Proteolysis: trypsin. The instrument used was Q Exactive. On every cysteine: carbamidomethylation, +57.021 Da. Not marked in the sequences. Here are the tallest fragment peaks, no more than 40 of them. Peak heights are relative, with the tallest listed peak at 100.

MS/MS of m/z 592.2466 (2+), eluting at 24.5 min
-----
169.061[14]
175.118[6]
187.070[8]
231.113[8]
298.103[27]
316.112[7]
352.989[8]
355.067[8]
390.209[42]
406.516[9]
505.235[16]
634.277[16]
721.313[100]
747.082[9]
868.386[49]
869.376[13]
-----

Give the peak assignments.
ion	m/z
b2-H2O	169.061
y1	175.118
b2	187.070
b3-H2O	298.103
b3	316.112
y3	390.209
y4	505.235
y5	634.277
y6	721.313
y7	868.386

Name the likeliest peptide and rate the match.
EGEFSEDQSR (0.99)

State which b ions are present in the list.
b2 and b3.